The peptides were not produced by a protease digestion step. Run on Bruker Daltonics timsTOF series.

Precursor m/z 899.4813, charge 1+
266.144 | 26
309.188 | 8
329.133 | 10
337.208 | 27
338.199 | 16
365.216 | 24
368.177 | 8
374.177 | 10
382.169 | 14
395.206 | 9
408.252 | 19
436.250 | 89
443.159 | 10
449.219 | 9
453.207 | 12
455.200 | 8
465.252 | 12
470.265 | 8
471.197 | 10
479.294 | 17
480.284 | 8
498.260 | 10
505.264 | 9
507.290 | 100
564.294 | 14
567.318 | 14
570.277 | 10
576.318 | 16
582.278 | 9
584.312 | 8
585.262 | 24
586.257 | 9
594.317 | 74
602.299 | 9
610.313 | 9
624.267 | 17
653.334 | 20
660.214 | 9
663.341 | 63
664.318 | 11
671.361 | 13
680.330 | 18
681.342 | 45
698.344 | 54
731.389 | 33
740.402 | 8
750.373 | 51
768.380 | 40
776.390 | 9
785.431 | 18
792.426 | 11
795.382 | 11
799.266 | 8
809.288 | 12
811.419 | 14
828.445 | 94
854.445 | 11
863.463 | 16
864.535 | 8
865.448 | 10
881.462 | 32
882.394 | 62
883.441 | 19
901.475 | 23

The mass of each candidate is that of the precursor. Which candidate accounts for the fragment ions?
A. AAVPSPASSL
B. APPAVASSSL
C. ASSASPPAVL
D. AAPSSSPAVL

Choice B, APPAVASSSL. Matched fragment ions of the b and y series: 4 for A, 8 for B, 2 for C and 2 for D.

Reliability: almost certain, 99%
Peaks accounted for: 507.290 (b6); 828.445 (y9); 436.250 (b5); 594.317 (b7); 663.341 (b8-H2O); 750.373 (b9-H2O); 681.342 (b8); 768.380 (b9); 731.389 (y8); 881.462 (precursor-H2O); 266.144 (b3); 365.216 (int PPAV); 408.252 (a5); 479.294 (a6); 576.318 (b7-H2O)